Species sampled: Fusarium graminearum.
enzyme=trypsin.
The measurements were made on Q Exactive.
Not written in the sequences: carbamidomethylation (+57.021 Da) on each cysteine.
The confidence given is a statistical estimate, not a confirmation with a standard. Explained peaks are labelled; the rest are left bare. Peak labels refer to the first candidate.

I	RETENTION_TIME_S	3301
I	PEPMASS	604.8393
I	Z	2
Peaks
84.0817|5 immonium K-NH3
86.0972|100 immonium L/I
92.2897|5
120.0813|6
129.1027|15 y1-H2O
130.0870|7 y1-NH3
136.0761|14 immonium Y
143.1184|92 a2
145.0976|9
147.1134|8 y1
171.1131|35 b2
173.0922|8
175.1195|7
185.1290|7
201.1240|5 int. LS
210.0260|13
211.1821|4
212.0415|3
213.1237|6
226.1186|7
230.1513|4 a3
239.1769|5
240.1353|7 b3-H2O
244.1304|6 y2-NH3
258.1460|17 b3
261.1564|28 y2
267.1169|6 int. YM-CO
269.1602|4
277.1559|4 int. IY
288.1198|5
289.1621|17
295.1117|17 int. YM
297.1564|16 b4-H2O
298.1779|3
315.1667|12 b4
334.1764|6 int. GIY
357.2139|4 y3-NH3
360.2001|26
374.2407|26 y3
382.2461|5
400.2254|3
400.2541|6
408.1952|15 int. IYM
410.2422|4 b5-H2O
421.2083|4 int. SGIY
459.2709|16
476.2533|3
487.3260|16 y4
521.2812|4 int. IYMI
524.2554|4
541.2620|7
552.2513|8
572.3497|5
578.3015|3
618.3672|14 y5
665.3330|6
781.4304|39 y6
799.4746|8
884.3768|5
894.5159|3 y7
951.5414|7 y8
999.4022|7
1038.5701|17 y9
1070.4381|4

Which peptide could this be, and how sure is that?
GLSGIYMILNK - high

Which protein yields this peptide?
GIY endonuclease (A0A0A7H7S9, Gibberella zeae), residues 74 to 84; number of other genes with the same peptide: 1.

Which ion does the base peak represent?
The peak at m/z 86.0972 is the ion immonium L/I, which here means the immonium ion of leucine or isoleucine.

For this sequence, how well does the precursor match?
The error is +0.5 ppm relative to the theoretical m/z of 604.8390.

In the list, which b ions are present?
b2, b3 and b4.